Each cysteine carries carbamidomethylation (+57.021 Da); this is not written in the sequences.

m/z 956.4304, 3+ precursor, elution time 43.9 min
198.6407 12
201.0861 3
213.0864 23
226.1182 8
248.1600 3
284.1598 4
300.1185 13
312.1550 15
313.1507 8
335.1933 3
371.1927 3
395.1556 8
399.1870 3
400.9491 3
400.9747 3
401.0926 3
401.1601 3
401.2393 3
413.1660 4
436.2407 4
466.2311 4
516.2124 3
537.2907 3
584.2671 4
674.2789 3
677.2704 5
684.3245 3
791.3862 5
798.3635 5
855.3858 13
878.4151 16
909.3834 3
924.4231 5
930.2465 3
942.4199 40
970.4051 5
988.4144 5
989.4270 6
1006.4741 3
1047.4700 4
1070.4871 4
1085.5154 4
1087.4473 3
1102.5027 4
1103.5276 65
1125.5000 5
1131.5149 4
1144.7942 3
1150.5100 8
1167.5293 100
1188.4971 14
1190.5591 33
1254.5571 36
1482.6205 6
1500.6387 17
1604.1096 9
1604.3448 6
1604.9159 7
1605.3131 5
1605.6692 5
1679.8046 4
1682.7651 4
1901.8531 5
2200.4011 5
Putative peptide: [+42.0106]-ASPDVGM[+15.9949]AYHTPSQISPQSGNM[+15.9949]TTSTK, 99%
Mods: acetylation on the N-terminus, oxidation on M7 and oxidation on M22
Chemical formula: C118H187N33O46S2
Monoisotopic mass: 2866.2749 Da
Precursor error: -1.9 ppm
Cleavages seen: 16 of 26
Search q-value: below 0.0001
Stretches of unproven order: A1-S2, P3-D4, V5-H10, P12-Q14, T26-K27
Interpreted peaks: 201.09 -> b2 | 213.09 -> internal PD | 226.12 -> internal PQ | 248.16 -> y2 | 300.12 -> internal SPD | 312.16 -> internal PDV | 313.15 -> internal PSQ | 335.19 -> y3 | 395.16 -> b4-H2O | 399.19 -> internal SPDV | 413.17 -> b4 | 436.24 -> y4 | 516.21 -> internal PDVGM[+15.9949] | 537.29 -> y5 | 584.27 -> y11^2+ | 684.32 -> y6 | 791.39 -> y8-CH4SO | 798.36 -> y7 | 855.39 -> y8 | 878.42 -> y9-CH4SO | 942.42 -> y9 | 1006.47 -> y10-CH4SO | 1070.49 -> y10 | 1087.45 -> b10 | 1103.53 -> y11-CH4SO | 1150.51 -> y11-NH3 | 1167.53 -> y11 | 1188.50 -> b11 | 1190.56 -> y12-CH4SO | 1254.56 -> y12 | 1482.62 -> b14-H2O | 1500.64 -> b14 | 1679.80 -> y16 | 1682.77 -> b16-H2O

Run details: The sample was prepared from Schistosoma mansoni. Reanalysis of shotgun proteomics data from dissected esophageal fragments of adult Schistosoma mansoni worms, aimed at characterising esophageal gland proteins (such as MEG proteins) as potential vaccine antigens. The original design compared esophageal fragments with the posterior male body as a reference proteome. Experimental condition: material: esophageal fragment of adult worm; time: adult, 45 days after mouse infection. Proteolysis: trypsin. Measured on Q Exactive HF.